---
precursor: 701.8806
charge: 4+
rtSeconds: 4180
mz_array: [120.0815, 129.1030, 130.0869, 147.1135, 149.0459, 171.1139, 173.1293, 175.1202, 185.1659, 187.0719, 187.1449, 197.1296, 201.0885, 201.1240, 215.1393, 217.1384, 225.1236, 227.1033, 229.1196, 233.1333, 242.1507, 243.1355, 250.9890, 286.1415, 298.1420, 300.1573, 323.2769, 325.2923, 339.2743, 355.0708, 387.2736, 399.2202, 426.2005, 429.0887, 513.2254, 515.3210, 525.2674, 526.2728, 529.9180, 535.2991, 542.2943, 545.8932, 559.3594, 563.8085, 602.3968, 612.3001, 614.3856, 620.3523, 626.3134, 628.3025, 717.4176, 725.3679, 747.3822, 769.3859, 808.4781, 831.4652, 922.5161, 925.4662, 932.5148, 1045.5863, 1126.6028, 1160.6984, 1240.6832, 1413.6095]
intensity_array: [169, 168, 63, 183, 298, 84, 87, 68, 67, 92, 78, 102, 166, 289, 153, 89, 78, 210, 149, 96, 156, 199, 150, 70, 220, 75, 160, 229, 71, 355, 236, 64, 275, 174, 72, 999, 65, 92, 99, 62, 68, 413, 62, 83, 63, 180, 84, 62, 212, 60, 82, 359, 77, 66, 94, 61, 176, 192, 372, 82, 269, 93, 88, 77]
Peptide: ISPEAQVAELELDAVIGFNGHVPTGLK - high, 90%
Mods: none | Calculated mass: 2803.4756 Da | Precursor error: +6.3 ppm | Bonds covered: 11 of 26 | Species: Homo sapiens | Residues whose order the peaks leave open: I1-S2, P3-Q6, V7-E9, L10-V15, G20-H21, P23-L26
Labelled peaks: y1+ = 147.1135 | y5+ = 515.3210 | y6+ = 614.3856 | y8+ = 808.4781 | y9+ = 922.5161 | y10++ = 535.2991 | y11+ = 1126.6028 | y11++ = 563.8085 | y12++ = 620.3523 | b2+ = 201.1240 | b6+ = 626.3134 | b9+ = 925.4662 | y1-H2O+ = 129.1030 | y1-NH3+ = 130.0869 | a2+ = 173.1293 | internal DAV = 286.1415 | internal PEA = 298.1420 | internal VAE = 300.1573 | internal PEAQ = 426.2005 | internal PEAQV = 525.2674 | imm F = 120.0815

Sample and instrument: Taxon: Homo sapiens. Enzyme used for proteolysis: trypsin. The technique used to fragment the peptides was HCD.